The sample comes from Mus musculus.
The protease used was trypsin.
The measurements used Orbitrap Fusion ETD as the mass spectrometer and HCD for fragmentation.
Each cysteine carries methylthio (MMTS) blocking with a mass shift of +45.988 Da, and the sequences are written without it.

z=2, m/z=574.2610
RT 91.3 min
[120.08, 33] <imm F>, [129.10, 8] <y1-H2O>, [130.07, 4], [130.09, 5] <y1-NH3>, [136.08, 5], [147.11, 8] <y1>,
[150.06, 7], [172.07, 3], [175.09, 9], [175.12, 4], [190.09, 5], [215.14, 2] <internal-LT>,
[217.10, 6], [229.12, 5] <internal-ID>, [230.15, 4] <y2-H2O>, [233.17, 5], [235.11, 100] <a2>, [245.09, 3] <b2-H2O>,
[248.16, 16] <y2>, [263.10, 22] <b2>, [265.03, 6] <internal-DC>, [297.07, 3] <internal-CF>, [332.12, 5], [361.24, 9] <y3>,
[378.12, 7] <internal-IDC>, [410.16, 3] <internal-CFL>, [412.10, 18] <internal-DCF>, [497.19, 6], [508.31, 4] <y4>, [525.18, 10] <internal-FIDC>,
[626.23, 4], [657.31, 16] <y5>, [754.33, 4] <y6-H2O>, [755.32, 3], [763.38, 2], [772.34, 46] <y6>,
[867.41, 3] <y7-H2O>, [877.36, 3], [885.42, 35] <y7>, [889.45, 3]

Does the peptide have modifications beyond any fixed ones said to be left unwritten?
Nope.

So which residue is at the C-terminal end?
Lysine (K)

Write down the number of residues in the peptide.
Residue count: 9.

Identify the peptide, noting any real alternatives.
1. DFIDCFLTK: 0.99

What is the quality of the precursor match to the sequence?
The calculated value is m/z 574.2618, and the resulting error is -1.3 ppm.

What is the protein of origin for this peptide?
Cytochrome P450 2F2 (Cyp2f2, P33267), residues 263 to 271.

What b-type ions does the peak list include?
b2.

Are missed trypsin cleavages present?
None.